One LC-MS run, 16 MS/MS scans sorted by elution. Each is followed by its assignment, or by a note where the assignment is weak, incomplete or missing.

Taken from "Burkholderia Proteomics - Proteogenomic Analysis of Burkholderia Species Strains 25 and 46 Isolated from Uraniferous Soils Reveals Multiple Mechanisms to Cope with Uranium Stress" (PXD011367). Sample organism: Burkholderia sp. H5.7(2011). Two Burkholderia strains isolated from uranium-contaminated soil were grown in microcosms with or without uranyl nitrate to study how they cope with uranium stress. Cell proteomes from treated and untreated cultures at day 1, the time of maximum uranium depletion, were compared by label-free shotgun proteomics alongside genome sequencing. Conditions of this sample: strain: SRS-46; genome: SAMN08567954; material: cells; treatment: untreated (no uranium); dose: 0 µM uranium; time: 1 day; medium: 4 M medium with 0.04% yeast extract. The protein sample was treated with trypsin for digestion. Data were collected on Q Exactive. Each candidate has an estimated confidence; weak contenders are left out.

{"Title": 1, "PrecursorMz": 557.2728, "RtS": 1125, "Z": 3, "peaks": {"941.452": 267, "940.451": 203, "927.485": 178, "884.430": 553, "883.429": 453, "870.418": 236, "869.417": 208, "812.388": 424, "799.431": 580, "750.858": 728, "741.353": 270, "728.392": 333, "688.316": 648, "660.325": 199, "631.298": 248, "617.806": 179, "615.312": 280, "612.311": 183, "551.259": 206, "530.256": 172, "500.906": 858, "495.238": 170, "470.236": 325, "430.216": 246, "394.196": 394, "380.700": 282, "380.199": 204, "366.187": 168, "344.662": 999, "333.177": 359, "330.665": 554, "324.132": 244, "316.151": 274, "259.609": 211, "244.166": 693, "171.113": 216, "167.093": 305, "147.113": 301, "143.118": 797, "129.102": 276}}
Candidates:
  AVH[+57.0215]EGHVAAEAAHGEK, about even, 40%
  AVHE[+57.0215]GHVAAEAAHGEK, less likely, 20%
  AVHEGH[+57.0215]VAAEAAHGEK, less likely, 5%
  other, less likely, 35%
These differ only in where the modification sits.
Peak labels, assuming the first:
y1 +K: 147.113
y3 +GE: 333.177
y3²⁺: 167.093
y4 +H: 470.236
y6 +AA: 612.311
y7 +E: 741.353
y8 +A: 812.388
y9 +A: 883.429
b2 +AV: 171.113
b5 +H[+57.0215]EG: 551.259
b6 +H: 688.316
b6²⁺: 344.662
b7²⁺ +V: 394.196
y1-H2O: 129.102
y3-NH3: 316.151
a2: 143.118
a6: 660.325
int. H[+57.0215]E: 324.132

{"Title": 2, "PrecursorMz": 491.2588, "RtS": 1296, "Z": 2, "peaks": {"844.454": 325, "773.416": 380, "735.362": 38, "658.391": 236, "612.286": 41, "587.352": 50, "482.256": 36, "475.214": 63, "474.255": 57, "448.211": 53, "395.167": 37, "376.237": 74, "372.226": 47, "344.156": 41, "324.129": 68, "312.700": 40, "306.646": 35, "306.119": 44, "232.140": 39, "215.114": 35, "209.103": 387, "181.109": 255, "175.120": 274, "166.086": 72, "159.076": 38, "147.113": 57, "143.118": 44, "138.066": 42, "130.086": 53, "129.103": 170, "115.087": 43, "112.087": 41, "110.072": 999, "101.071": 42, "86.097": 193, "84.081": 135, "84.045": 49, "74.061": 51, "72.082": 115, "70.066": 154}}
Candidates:
  HADALIE[+57.0215]R, more likely than not, 75%
  other, less likely, 25%
Peak labels:
y1 +R: 175.120
y4 +LIE[+57.0215]: 587.352
y5 +A: 658.391
y6 +D: 773.416
y7 +A: 844.454
b2 +HA: 209.103
b3 +D: 324.129
b4 +A: 395.167
y2-NH3: 344.156
b3-H2O: 306.119
a2: 181.109
precursor-H2O²⁺: 482.256
Imm-L/I: 86.097
Imm-H: 110.072
Imm-R-NH3: 112.087

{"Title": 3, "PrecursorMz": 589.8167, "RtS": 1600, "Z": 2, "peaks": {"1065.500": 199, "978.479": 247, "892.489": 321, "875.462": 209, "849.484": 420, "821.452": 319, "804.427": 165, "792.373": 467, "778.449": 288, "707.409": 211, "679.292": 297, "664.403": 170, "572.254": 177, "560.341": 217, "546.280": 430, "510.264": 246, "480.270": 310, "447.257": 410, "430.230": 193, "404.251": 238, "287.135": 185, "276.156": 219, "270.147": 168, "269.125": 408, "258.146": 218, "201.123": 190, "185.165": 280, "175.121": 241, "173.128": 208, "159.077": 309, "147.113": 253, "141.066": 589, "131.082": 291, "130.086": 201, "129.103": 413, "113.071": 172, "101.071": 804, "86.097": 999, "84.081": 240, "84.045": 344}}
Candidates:
  GTQANFIK[+43.0058]EK, highly likely, 90%
Monoisotopic mass: 1177.6091 Da
Backbone bonds with an ion: 8 of 9
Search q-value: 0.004
Residues the ladder does not order: G1-T2
Peak labels:
y1 +K: 147.113
y2 +E: 276.156
y3 +K[+43.0058]: 447.257
y4 +I: 560.341
y5 +F: 707.409
y6 +N: 821.452
y7 +A: 892.489
b2 +GT: 159.077
b3 +Q: 287.135
y1-H2O: 129.103
y1-NH3: 130.086
y2-H2O: 258.146
y3-NH3: 430.230
y6-NH3: 804.427
y7-NH3: 875.462
b2-H2O: 141.066
b3-H2O: 269.125
a2: 131.082
Imm-E-H2O: 84.045
Imm-K-NH3: 84.081
Imm-L/I: 86.097
Imm-Q: 101.071

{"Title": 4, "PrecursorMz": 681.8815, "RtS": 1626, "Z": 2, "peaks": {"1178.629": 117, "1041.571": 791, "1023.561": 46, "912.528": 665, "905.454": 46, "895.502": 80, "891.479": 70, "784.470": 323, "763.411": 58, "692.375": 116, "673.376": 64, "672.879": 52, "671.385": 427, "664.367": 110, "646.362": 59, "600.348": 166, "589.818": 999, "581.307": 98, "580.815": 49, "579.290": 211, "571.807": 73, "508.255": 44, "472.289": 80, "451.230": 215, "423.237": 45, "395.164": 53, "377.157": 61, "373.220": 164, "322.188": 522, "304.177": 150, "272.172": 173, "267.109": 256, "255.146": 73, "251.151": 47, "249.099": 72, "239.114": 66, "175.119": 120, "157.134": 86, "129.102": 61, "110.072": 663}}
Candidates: unidentified

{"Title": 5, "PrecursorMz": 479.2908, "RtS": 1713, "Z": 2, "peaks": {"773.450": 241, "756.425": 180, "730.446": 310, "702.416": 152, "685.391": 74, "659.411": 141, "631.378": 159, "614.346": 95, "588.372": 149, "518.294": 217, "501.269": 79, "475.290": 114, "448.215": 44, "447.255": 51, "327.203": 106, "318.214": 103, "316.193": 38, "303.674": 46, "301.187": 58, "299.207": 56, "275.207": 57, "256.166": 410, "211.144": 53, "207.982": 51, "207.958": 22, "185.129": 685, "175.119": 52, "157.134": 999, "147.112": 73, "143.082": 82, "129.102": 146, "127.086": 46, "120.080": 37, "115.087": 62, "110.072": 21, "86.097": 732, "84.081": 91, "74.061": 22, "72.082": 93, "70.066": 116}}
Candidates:
  ALAALAEK[+43.0058]K, highly likely, 90%
Monoisotopic mass: 956.5655 Da
Backbone bonds with an ion: 7 of 8
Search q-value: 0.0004
Residues the ladder does not order: A1-L2
Peak labels:
y1 +K: 147.112
y2 +K[+43.0058]: 318.214
y3 +E: 447.255
y4 +A: 518.294
y5 +L: 631.378
y5²⁺: 316.193
y6 +A: 702.416
y7 +A: 773.450
b2 +AL: 185.129
b3 +A: 256.166
b4 +A: 327.203
y1-H2O: 129.102
y2-NH3: 301.187
y4-NH3: 501.269
y5-NH3: 614.346
y6-NH3: 685.391
y7-NH3: 756.425
a2: 157.134
a4: 299.207
int. AA-CO: 115.087
int. AA: 143.082
Imm-K-NH3: 84.081
Imm-L/I: 86.097

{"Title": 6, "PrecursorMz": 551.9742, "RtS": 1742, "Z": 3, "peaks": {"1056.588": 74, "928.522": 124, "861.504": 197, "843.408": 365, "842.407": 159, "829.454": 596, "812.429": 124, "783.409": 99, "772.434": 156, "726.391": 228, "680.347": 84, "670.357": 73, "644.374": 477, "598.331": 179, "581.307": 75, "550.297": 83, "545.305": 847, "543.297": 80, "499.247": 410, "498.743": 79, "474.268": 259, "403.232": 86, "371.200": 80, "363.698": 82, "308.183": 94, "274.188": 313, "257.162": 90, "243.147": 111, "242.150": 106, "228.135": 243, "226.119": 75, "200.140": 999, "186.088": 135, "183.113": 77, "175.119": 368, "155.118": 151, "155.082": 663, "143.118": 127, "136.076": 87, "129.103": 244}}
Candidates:
  [+57.0215]-GINKQQVGQVAAEVR, more likely than not, 75%
  other, less likely, 25%
Peak labels:
y1 +R: 175.119
y2 +V: 274.188
y3 +E: 403.232
y4 +A: 474.268
y5 +A: 545.305
y6 +V: 644.374
y7 +Q: 772.434
y8 +G: 829.454
y9 +V: 928.522
y10 +Q: 1056.588
b2 +[+57.0215]-GI: 228.135
b5 +NKQ: 598.331
b6 +Q: 726.391
b6²⁺: 363.698
y2-NH3: 257.162
y8-NH3: 812.429
b5-NH3: 581.307
a2: 200.140
int. GQ: 186.088
int. VAA: 242.150
int. NK: 243.147

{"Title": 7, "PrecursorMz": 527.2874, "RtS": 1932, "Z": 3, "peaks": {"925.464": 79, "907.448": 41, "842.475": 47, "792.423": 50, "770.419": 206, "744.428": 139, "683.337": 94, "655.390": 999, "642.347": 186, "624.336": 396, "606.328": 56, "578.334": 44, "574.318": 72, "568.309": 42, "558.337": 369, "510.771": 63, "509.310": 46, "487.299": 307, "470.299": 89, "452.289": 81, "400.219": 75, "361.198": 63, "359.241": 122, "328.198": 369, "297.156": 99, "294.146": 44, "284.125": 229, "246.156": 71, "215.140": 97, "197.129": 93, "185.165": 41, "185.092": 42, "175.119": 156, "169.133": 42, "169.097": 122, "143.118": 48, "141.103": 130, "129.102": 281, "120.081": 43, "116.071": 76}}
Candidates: unassigned

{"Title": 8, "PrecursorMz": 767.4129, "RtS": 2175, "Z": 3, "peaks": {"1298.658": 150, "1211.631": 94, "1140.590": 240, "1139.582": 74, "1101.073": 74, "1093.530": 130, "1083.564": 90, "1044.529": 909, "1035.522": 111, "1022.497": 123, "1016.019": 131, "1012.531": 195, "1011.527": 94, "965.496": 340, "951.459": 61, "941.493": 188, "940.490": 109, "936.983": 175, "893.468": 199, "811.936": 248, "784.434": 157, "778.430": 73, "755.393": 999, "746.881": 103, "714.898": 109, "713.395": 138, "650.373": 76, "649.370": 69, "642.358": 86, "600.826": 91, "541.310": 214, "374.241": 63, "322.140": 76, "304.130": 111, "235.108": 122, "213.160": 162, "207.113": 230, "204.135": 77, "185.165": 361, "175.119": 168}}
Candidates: unknown

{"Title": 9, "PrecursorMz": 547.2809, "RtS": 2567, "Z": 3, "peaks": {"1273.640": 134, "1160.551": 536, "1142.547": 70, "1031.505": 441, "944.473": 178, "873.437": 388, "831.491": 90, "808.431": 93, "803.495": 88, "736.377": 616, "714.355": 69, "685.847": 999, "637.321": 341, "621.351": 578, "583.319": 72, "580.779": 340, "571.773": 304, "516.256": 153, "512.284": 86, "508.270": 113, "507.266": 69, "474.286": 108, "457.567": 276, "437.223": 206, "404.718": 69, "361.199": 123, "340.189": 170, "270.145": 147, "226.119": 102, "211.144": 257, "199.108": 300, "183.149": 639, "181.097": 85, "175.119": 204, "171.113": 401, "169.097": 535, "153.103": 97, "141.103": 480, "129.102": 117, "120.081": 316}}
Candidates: unknown

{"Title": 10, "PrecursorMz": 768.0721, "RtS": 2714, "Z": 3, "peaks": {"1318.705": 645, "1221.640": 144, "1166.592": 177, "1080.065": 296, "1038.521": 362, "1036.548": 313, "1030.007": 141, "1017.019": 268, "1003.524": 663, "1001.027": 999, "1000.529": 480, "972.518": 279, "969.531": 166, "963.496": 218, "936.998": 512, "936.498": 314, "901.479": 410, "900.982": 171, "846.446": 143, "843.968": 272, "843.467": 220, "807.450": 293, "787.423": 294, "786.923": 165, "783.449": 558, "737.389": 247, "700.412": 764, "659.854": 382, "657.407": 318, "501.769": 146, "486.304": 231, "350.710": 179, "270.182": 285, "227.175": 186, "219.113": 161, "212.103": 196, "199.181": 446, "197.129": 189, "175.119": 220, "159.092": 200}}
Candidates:
  LINDDVWNRDTFIPTVGK[+43.0058]R, less likely, 30%
  other, more likely than not, 70%
Peak labels:
y1 +R: 175.119
y6: 700.412
y6²⁺: 350.710
y17²⁺: 1038.521
b2 +LI: 227.175
y17-NH3²⁺: 1030.007
a2: 199.181
Imm-W: 159.092

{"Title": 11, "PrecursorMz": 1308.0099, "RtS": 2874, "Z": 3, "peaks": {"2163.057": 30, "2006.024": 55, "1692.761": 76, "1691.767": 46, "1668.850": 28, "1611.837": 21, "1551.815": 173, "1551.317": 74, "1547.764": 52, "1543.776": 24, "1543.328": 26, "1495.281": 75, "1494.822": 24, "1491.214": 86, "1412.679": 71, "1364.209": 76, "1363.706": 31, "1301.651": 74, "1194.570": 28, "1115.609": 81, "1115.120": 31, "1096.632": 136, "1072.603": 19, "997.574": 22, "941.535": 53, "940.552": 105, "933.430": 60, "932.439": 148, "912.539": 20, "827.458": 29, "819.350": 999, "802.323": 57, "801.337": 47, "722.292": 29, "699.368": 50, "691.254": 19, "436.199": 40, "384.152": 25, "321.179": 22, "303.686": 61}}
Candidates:
  IAVTEANKLGVPVIAVVDTN[+0.9840]HSPEGVDYVIPGNDDSSK via the M+1 peak, highly likely, 90%
Monoisotopic mass: 3919.9691 Da
Backbone bonds with an ion: 13 of 37
Residues the ladder does not order: I1-A6, P12-S22, P23-D27, Y28-V29, G32-D34, S36-K38
Peak labels:
y3 +SSK: 321.179
y4 +D: 436.199
y7 +GND: 722.292
y8 +P: 819.350
y9 +I: 932.439
y11 +YV: 1194.570
y16: 1691.767
y29²⁺: 1491.214
y30²⁺ +L: 1547.764
y31²⁺ +K: 1611.837
y32²⁺ +N: 1668.850
b7: 699.368
b8 +K: 827.458
b9 +L: 940.552
b10 +G: 997.574
b11 +V: 1096.632
b22²⁺: 1115.609
b27²⁺: 1364.209
b29²⁺ +YV: 1495.281
b30²⁺ +I: 1551.815
y8-H2O: 801.337
y8-NH3: 802.323
b30-NH3²⁺: 1543.328
precursor-H2O³⁺: 1301.651
int. PGND: 384.152
y16 13C: 1692.761

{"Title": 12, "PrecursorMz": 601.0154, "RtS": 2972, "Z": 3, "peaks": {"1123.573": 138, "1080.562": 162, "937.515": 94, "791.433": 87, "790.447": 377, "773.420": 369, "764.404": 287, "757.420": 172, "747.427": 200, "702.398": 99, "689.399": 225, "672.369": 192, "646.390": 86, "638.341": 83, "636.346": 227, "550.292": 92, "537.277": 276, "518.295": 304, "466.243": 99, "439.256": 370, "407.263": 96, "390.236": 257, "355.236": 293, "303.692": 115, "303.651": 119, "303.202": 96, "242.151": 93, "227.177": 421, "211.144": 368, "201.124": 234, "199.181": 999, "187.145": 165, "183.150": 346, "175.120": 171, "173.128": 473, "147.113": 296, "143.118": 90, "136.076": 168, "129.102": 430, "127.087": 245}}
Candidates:
  LIQPLIDAFTK[+43.0058]QSGVK, highly likely, 90%
Monoisotopic mass: 1800.0145 Da
Backbone bonds with an ion: 10 of 15
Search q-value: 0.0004
Residues the ladder does not order: P4-I6, D7-A8, G14-V15
Peak labels:
y1 +K: 147.113
y3 +GV: 303.202
y4 +S: 390.236
y5 +Q: 518.295
y6 +K[+43.0058]: 689.399
y7 +T: 790.447
y8 +F: 937.515
y10 +DA: 1123.573
b2 +LI: 227.177
b3 +Q: 355.236
y1-H2O: 129.102
y6-NH3: 672.369
y7-NH3: 773.420
a2: 199.181
int. PL-CO: 183.150
int. PL: 211.144
int. IQ: 242.151
int. PLID: 439.256

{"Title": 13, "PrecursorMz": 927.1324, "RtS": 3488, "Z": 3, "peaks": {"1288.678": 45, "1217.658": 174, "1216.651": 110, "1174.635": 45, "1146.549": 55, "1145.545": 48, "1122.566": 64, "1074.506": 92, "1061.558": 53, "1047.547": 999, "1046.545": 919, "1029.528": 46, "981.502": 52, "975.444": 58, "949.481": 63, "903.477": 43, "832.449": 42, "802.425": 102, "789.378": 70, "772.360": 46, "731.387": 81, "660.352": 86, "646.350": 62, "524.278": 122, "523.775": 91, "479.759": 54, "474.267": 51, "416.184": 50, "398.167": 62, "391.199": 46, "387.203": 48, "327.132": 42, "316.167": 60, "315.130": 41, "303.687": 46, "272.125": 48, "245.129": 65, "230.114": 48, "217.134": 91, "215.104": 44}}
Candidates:
  DVGFEQIDAVAGGETAGIPFAAWLADR via the M+3 peak, about even, 50%
  DVGFEQIDAVAGGETAGIPFAAWIADR via the M+3 peak, about even, 50%
These differ only by I and L, which have the same mass.
Peak labels, assuming the first:
y4: 474.267
y5 +W: 660.352
y6 +A: 731.387
y7 +A: 802.425
y8 +F: 949.481
y9 +P: 1046.545
y9²⁺: 523.775
y11 +GI: 1216.651
b2 +DV: 215.104
b3 +G: 272.125
b7: 789.378
b9 +DA: 975.444
b10 +V: 1074.506
b11 +A: 1145.545
y9-NH3: 1029.528
b7-NH3: 772.360
int. PF-CO: 217.134
int. TAG: 230.114
int. PF: 245.129
int. AGGE: 315.130
int. PFA: 316.167
int. PFAA: 387.203
y9²⁺ 13C: 524.278
y9 13C: 1047.547
b11 13C: 1146.549
y11 13C: 1217.658

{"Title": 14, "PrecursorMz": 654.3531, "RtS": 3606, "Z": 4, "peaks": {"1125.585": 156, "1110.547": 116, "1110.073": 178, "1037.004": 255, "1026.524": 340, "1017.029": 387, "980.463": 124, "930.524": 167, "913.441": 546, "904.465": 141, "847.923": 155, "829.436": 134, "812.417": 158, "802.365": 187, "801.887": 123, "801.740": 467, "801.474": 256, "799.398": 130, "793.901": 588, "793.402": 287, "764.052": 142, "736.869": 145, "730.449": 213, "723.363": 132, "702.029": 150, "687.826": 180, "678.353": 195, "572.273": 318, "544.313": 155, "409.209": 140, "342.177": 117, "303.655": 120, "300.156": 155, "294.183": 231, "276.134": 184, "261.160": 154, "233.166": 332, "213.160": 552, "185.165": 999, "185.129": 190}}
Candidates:
  VLLADAPQLAAGLAENVEATALNIAK plus a potassium ion in place of a proton (+37.956 Da), site not determined, about even, 40%
  other, about even, 60%
Peak labels:
y7: 730.449
y8 +A: 801.474
y9 +E: 930.524
b2 +VL: 213.160
a2: 185.165
int. LAD: 300.156

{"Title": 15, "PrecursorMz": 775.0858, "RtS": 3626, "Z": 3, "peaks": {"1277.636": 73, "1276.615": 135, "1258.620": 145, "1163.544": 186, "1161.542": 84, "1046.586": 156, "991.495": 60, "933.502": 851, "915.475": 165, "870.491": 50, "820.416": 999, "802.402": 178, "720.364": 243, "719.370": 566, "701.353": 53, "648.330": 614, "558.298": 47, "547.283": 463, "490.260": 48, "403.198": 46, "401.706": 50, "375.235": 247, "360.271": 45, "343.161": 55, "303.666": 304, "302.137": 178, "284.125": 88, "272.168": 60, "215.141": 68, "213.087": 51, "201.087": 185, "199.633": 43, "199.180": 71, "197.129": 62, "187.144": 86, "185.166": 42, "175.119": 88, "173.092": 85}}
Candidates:
  AETFTGLTGLGDLILTATGDLSR via the M+1 peak, almost certain, 99%
Monoisotopic mass: 2321.2115 Da
Backbone bonds with an ion: 13 of 22
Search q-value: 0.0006
Residues the ladder does not order: A1-E2, F4-L7, T8-D12, L21-S22
Peak labels:
y1 +R: 175.119
y3 +LS: 375.235
y4 +D: 490.260
y5 +G: 547.283
y6 +T: 648.330
y7 +A: 719.370
y8 +T: 820.416
y9 +L: 933.502
y10 +I: 1046.586
b2 +AE: 201.087
b3 +T: 302.137
b7: 720.364
b12: 1163.544
y7-H2O: 701.353
y8-H2O: 802.402
y8-H2O²⁺: 401.706
b3-H2O: 284.125
b13-H2O: 1258.620
a2: 173.092
int. LT-CO: 187.144
int. LT-H2O: 197.129
int. LT: 215.141
int. GLGD: 343.161

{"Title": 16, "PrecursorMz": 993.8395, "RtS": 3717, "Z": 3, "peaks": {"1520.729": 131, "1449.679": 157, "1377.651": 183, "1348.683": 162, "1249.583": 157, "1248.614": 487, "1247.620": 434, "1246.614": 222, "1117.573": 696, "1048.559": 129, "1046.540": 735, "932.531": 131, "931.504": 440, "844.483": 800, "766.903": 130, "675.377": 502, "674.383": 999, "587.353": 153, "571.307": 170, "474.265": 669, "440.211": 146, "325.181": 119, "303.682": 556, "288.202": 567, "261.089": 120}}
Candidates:
  AALDSIAYQSLDVLAAMEADSGISIGELR, highly likely, 90%
Monoisotopic mass: 2978.4907 Da
Backbone bonds with an ion: 12 of 28
Residues the ladder does not order: A1-I6, A7-D12, V13-A16, G22-I23, G26-E27, L28-R29
Peak labels:
y2 +LR: 288.202
y4 +GE: 474.265
y5 +I: 587.353
y6 +S: 674.383
y8 +GI: 844.483
y9 +S: 931.504
y10 +D: 1046.540
y11 +A: 1117.573
y12 +E: 1246.614
y13 +M: 1377.651
b6: 571.307
b12: 1248.614
b5-H2O: 440.211
int. ME: 261.089